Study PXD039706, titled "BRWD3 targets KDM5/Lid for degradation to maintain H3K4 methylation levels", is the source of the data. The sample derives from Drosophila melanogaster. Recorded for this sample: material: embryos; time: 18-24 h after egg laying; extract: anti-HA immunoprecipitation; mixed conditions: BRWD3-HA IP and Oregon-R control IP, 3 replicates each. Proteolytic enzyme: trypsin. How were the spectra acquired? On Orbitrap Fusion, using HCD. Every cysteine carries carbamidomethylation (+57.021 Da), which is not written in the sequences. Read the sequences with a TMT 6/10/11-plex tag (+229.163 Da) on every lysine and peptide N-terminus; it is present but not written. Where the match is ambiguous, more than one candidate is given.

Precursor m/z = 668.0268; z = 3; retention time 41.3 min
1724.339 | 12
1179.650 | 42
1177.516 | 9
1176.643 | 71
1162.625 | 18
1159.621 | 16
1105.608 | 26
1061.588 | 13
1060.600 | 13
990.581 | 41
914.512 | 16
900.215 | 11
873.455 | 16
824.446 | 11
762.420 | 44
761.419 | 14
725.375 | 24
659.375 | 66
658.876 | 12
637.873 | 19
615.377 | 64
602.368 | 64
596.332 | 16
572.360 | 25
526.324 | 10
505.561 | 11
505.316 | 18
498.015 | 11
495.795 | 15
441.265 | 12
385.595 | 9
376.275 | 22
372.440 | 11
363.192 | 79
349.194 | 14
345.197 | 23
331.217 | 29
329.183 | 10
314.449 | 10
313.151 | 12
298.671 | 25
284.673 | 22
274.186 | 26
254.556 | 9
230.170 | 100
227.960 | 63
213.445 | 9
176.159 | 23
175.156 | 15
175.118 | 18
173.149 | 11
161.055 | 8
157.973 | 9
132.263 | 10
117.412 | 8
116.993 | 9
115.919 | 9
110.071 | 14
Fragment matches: y1 +K at 376.275, y2 +E at 505.316, y3 +P at 602.368, y6 +PSQ at 914.512, b3 +QTH at 596.332, b3(2+) at 298.671, b4 +E at 725.375, b4(2+) at 363.192, b5 +V at 824.446, b2-H2O at 441.265, int. PSQ at 313.151, Imm-H at 110.071, whole tag at 230.170
Peptide call: QTHEVYTPSQPEK
Confidence in the match: high
Molecular formula: C83[13C]8H142N20[15N]2O28
Error: +0.6 ppm
Cleavages seen: 7 of 12
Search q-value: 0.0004
Residues whose order the peaks leave open: Q1-H3, Y6-T7, P8-Q10